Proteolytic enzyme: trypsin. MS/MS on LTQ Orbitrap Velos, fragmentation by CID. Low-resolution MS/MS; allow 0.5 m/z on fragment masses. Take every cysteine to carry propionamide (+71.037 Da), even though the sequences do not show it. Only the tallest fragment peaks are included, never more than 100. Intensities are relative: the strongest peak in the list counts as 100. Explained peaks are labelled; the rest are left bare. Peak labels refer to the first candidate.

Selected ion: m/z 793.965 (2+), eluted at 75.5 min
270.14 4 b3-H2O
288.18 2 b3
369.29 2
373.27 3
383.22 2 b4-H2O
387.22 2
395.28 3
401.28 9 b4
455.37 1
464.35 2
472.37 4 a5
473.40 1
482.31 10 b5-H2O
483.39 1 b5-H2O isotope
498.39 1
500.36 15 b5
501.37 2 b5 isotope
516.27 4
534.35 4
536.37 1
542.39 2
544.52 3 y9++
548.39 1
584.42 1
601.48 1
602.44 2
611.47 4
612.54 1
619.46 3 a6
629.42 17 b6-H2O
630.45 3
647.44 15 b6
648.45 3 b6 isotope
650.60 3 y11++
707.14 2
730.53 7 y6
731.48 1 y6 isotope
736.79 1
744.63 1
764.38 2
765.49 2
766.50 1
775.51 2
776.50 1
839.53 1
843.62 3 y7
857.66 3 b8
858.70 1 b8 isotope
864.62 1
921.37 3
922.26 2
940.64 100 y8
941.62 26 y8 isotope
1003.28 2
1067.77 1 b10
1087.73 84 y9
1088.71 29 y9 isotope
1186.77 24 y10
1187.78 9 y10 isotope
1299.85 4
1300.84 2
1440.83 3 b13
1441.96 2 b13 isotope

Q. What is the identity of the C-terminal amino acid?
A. That is lysine (K).

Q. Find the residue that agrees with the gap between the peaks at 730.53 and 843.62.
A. For a gap of 113.09, the match is leucine or isoleucine (L/I), with residue mass 113.08.

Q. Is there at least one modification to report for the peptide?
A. Negative.

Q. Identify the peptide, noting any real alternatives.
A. SSIIVFPLPLEMLK
Reliability: 99%
Other contenders: none found

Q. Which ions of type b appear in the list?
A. b3, b4, b5, b6, b8, b10 and b13.

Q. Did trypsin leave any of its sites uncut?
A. Count: 0.

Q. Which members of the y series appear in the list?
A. y6, y7, y8, y9, y10 and y11.